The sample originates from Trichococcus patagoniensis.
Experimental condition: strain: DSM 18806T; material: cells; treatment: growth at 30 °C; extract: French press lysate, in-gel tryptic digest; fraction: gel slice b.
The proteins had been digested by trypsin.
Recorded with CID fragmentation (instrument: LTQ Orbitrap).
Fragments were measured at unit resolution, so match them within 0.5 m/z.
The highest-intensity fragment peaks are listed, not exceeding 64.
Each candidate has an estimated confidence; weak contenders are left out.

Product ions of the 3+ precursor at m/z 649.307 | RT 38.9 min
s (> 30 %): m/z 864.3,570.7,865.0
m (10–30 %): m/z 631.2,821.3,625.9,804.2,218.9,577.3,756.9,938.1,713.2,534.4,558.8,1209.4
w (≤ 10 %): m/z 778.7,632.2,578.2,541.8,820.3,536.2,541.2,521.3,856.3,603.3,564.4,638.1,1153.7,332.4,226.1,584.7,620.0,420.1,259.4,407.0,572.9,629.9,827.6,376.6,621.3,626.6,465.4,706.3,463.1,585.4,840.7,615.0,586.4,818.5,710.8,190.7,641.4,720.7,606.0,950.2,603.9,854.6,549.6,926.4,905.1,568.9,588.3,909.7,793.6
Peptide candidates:
* AFSEVQMSGLWDEYKR, 90%
Formula: C87H128N22O27S
Monoisotopic mass: 1944.9040 Da
Bonds covered: 5 of 15
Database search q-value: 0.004
Protein: Nicotinate phosphoribosyltransferase (C8U37_106171, A0A2T5IMK1)
Position in protein: 438-453
Measured neutral mass: 1944.899 Da
Order taken from the database: V5-M7, S8-R16
Matched peaks: 218.9 b2; 570.7 y14-H2O^3; 577.3 y9^2 or y4-H2O; 625.9 y15^3; 756.9 y12^2; 821.3 y13^2; 864.3 y14^2; 938.1 y15^2; 1153.7 y9